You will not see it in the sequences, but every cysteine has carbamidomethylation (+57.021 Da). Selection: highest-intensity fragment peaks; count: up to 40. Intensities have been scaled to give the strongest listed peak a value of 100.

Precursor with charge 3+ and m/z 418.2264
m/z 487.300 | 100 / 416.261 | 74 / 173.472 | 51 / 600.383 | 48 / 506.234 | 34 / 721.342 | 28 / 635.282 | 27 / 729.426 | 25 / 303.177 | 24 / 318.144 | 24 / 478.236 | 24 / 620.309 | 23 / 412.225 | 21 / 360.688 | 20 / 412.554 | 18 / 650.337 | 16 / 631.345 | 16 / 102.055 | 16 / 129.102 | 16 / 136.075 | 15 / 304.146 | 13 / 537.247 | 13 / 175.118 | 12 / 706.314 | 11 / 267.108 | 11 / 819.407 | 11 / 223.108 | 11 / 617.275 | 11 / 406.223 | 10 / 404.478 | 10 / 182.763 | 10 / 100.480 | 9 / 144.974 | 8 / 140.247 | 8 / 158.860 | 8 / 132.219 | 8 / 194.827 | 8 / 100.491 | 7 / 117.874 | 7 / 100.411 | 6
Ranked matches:
* EKEHELALQR: confident
Elemental formula: C53H89N17O18 | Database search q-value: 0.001 | Protein match: Cell division control protein Cdc5 (cdc5, B6JXU5) | Protein positions: 530-539 | Species: Schizosaccharomyces japonicus | Precursor neutral mass: 1251.657 Da
Matched peaks: 102.055 = a1 | 175.118 = y1 | 267.108 = internal-EH | 303.177 = y2 | 318.144 = b5-18^2 | 412.225 = precursor-18^3 | 412.554 = precursor-17^3 | 416.261 = y3 | 487.300 = y4 | 506.234 = b4-18 | 600.383 = y5 | 635.282 = b5-18 | 729.426 = y6 | 819.407 = b7-18

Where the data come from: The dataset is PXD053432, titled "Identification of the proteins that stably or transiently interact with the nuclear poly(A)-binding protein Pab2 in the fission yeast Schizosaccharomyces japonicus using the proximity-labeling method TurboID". The sample comes from Schizosaccharomyces japonicus. Experimental condition: material: vegetative cells; genotype: Pab2-TurboID fusion; treatment: bait: Pab2-TurboID proximity labeling; extract: streptavidin enrichment of biotinylated proteins. The peptides come from proteins digested with trypsin. Which instrument and fragmentation? Orbitrap Fusion and HCD.